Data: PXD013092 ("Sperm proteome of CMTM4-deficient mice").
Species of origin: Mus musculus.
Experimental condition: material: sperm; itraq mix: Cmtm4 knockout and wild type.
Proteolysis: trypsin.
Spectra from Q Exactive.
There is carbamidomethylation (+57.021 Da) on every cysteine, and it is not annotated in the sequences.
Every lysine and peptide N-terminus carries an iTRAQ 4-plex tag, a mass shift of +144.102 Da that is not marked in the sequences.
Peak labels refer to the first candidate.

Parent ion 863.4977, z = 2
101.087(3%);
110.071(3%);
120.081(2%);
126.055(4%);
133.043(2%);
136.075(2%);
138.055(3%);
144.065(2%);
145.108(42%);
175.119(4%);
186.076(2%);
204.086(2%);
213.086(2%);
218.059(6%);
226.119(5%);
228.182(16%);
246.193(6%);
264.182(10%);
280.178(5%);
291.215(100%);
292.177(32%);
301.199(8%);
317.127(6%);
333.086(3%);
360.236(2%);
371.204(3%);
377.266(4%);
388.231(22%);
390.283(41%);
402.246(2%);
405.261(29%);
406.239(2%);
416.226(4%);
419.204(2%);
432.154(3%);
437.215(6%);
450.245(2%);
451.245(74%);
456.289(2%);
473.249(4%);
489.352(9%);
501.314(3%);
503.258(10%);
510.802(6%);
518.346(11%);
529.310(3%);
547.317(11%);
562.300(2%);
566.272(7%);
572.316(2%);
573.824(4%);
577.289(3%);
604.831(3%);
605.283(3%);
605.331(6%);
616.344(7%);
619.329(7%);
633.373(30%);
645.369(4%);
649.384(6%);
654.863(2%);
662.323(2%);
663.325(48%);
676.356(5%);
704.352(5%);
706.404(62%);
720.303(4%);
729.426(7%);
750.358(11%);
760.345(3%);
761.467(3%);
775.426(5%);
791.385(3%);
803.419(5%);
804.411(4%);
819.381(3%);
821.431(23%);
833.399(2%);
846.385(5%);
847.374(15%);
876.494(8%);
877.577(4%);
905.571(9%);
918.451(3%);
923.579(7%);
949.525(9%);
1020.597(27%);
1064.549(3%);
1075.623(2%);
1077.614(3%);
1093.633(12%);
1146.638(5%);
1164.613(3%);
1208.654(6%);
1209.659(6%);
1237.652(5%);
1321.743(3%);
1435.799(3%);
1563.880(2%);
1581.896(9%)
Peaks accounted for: 291.215 y1 +K, 390.283 y2 +V, 489.352 y3 +V, 649.384 y4 +C, 706.404 y5 +G, 821.431 y6 +N(+0.98), 1093.633 y7 +K, 547.317 y7++, 1208.654 y8 +D, 604.831 y8++, 1321.743 y9 +I, 292.177 b1 +F, 405.261 b2 +L, 518.346 b3 +I, 633.373 b4 +D, 905.571 b5 +K, 1020.597 b6 +N(+0.98), 510.802 b6++, 1077.614 b7 +G, 1237.652 b8 +C, 619.329 b8++, 1435.799 b10 +VV, 804.411 y6-NH3, 264.182 a1, 377.266 a2, 877.577 a5, 1209.659 a8, 218.059 internal GC, 317.127 internal GCV, 333.086 internal N(+0.98)GC, 360.236 internal DK-CO, 388.231 internal DK, 432.154 internal N(+0.98)GCV, 501.314 internal IDK, 503.258 internal DKN(+0.98), 605.283 internal KN(+0.98)GC, 616.344 internal IDKN(+0.98), 120.081 Imm-F, 133.043 Imm-C(cam), 145.108 intact tag
First choice: FLIDKN(+0.98)GCVVK
ID confidence: confident, 99%
Close rivals: none
Elemental formula: C70[13C]9H132N17[15N]3O20S
Precursor error: -3.0 ppm
Matched intensity: 60%
Cleavages seen: 10 of 10
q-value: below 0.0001
Observed mass: 1724.981 Da
Residues the ladder does not order: none